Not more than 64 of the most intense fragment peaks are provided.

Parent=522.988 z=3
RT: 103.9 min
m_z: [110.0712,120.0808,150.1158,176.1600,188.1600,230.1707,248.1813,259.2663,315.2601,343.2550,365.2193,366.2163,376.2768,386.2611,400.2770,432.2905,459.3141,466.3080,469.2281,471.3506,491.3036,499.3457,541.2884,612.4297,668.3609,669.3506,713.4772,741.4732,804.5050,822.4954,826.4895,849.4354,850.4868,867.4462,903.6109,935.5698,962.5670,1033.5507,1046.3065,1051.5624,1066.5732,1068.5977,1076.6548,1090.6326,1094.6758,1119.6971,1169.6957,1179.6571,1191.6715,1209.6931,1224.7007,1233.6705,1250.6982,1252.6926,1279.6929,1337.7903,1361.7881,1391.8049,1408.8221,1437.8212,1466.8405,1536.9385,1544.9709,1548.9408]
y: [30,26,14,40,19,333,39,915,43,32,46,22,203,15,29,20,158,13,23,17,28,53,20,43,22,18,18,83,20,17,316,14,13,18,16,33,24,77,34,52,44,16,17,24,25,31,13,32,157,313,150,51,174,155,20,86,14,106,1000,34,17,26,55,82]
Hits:
#1 (+229.16)-IGVIESLLDK(+229.16) with a sodium ion in place of a proton (+21.982 Da); the site is not settled | tentative
Observed mass: 1565.942 Da
Peak identities:
376.28  y(1)
491.30  y(2)
804.51  y(5)
1224.70  y(9)
343.26  b(1)
400.28  b(2)
499.35  b(3)
612.43  b(4)
850.49  b(6)
1076.65  b(8)
315.26  a(1)
471.35  a(3)
822.50  a(6)
230.17  cleaved tag

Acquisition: Sample source (organism): Bacillus subtilis PY79. Sample details: strain: PY79; material: mature spores; extract: high pH reversed-phase peptide fraction; fraction: 6. Digestion protease: trypsin. These spectra were measured on Orbitrap Fusion.